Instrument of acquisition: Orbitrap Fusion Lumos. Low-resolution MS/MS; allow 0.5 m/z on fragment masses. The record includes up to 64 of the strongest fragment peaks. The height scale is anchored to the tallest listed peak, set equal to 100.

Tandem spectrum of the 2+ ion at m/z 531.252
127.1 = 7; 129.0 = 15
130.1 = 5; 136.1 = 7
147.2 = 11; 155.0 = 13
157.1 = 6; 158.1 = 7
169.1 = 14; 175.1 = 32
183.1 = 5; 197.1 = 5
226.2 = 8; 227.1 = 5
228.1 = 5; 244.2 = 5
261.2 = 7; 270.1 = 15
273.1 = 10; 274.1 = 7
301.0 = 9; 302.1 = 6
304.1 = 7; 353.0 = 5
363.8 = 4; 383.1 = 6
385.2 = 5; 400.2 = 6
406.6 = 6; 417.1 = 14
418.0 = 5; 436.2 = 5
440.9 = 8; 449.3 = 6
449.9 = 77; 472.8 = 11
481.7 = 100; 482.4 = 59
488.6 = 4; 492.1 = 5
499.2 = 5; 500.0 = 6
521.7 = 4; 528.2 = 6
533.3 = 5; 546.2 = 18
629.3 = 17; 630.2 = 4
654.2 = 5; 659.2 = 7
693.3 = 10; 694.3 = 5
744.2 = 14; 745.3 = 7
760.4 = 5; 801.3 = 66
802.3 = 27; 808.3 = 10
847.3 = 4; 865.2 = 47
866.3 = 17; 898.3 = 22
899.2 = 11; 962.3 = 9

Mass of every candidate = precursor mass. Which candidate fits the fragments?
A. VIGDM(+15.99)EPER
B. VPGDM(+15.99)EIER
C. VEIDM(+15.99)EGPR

Option B, VPGDM(+15.99)EIER. Matched b and y ions stand at 6 for A, 11 for B and 4 for C.

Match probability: 0.99
Ion assignments:
y8^2	481.7
y7	865.2
y1	175.1
y4	546.2
y7 isotope	866.3
a2	169.1
y3	417.1
y8-H2O^2	472.8
y6	808.3
y5	693.3
y8	962.3
a3	226.2
y1-NH3	158.1
y2	304.1
y4-H2O	528.2
y3-NH3	400.2
y1-H2O	157.1
b2	197.1
y5 isotope	694.3
y3 isotope	418.0
y7-H2O	847.3